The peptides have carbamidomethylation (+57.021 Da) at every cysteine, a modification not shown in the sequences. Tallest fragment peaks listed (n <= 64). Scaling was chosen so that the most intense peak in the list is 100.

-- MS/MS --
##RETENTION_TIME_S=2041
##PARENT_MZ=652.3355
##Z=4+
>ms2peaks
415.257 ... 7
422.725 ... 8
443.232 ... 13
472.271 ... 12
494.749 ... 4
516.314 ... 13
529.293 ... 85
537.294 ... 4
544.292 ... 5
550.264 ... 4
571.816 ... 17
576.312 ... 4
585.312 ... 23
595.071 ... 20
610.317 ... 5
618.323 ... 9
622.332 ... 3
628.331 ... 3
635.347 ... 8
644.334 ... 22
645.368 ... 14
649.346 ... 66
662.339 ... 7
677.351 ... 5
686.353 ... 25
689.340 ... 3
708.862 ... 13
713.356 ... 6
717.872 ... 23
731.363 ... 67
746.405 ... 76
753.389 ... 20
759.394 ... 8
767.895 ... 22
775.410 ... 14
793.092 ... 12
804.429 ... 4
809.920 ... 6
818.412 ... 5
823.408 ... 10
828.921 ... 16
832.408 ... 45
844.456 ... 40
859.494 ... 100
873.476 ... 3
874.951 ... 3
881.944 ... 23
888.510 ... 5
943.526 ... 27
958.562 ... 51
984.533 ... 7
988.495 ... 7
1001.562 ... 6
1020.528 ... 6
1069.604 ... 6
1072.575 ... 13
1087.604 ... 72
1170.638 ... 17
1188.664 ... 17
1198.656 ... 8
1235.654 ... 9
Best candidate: GGDPEKFKELAQAYEVLSDPEKR
Reliability: 90%
Modified residues: none; Elemental formula: C115H180N30O39; Bond coverage: 10 of 22; Observed mass: 2605.313 Da
Interpreted peaks: y_7^2+ at 422.725, y_8^2+ at 472.271, b_9^2+ at 494.749, y_20^4+ at 595.071, y_10^2+ at 618.323, y_5 at 644.334, b_13-H2O^2+ at 677.351, b_13^2+ at 686.353, y_12-H2O^2+ at 708.862, y_6-H2O at 713.356, y_12^2+ at 717.872, y_6 at 731.363, y_13^2+ at 753.389, b_14^2+ at 767.895, y_20^3+ at 793.092, y_14^2+ at 809.920, b_15-H2O^2+ at 823.408, b_15^2+ at 832.408, y_7 at 844.456, b_16^2+ at 881.944, y_8 at 943.526, b_9 at 988.495, y_9 at 1072.575, y_10 at 1235.654

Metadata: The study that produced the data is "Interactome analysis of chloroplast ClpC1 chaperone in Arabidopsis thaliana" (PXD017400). Species of origin: Arabidopsis thaliana. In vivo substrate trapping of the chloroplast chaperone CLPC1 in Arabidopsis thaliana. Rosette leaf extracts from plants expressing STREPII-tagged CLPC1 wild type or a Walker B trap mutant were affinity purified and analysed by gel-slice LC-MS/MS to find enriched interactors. The sample: material: rosette leaf, StrepTactin affinity eluate. Peptides were produced with trypsin as the protease. Instrument | Q Exactive.